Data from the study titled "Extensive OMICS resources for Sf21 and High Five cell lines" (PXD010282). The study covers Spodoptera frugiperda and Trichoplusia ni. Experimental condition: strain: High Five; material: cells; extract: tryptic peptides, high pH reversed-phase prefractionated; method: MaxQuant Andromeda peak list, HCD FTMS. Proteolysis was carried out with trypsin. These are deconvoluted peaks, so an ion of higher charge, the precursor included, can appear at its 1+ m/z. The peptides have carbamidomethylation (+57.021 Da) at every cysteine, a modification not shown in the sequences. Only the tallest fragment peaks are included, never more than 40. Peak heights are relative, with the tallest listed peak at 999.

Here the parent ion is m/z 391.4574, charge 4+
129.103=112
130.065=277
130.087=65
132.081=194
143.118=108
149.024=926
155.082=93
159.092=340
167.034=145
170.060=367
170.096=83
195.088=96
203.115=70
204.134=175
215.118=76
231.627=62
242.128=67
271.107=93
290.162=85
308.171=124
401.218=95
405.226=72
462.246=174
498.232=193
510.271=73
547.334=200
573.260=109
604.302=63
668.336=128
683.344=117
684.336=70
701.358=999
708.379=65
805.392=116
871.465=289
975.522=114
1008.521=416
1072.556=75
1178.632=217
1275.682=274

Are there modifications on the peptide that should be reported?
The answer is yes: deamidation on N12.

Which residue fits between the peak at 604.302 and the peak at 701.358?
A residue mass of 97.053, that of proline (P), matches the observed gap of 97.056.

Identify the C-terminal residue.
The residue is lysine (K).

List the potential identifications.
WTPGLHGLPERN(deam)GK (prob. 98%)

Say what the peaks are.
129.103 y1-H2O, 130.087 y1-NH3, 155.082 PG internal, 159.092 y4 3+, 195.088 HG internal, 204.134 y2, 308.171 GLH internal, 405.226 PGLH internal, 462.246 PGLHG internal, 498.232 PERN(deam) internal, 604.302 y5, 683.344 y6-H2O, 684.336 y6-NH3, 701.358 y6, 871.465 y8, 1008.521 y9, 1178.632 y11, 1275.682 y12

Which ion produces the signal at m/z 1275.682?
For m/z 1275.682, the assignment is y12: the last 12 residues (PGLHGLPERNGK), charge 1+.

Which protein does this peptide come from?
Fatty acid synthase (SFRICE_016610, A0A2H1WN88, Spodoptera frugiperda), residues 115 to 128; it is shared, with other genes numbering 2.